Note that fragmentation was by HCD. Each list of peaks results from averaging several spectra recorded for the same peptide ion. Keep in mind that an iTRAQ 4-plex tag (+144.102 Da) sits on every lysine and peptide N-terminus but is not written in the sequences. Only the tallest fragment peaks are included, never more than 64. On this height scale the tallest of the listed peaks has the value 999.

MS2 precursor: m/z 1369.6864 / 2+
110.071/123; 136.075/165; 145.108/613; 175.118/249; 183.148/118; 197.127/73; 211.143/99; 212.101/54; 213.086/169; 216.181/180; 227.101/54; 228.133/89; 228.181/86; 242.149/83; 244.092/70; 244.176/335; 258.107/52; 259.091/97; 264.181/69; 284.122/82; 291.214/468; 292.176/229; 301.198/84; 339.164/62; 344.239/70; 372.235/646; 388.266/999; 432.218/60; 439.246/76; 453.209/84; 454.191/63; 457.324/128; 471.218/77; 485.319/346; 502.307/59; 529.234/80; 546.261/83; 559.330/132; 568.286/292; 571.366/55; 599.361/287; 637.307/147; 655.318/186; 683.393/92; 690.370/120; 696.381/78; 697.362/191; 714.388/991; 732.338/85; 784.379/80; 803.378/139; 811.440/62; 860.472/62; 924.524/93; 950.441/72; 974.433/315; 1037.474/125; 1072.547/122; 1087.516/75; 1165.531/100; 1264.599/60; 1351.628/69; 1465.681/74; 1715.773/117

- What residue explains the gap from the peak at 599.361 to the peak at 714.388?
  Gap 115.027: aspartate (D), residue mass 115.027.

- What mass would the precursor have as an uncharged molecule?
  The expression (m/z − 1.00728) × 2 evaluates to 2737.358 Da.

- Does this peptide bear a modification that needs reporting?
  No modification to report.

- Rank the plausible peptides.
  {"VQLNDPIVSYNSVQSFAWNQER": 0.99}

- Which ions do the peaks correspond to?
  175.12: y1+ | 432.22: y3+ | 546.26: y4+ | 732.34: y5+ | 803.38: y6+ | 950.44: y7+ | 1037.47: y8+ | 1165.53: y9+ | 1264.60: y10+ | 1351.63: y11+ | 1465.68: y12+ | 1715.77: y14+ | 244.18: b1+ | 372.24: b2+ | 485.32: b3+ | 599.36: b4+ | 714.39: b5+ | 811.44: b6+ | 924.52: b7+ | 529.23: y4-NH3+ | 696.38: b5-H2O+ | 697.36: b5-NH3+ | 216.18: a1+ | 344.24: a2+ | 457.32: a3+ | 571.37: a4+ | 183.15: internal-PI-CO | 211.14: internal-PI | 213.09: internal-DP | 228.13: internal-LN | 242.15: internal-QL | 258.11: internal-QE | 471.22: internal-QLND | 136.08: imm Y | 145.11: cleaved tag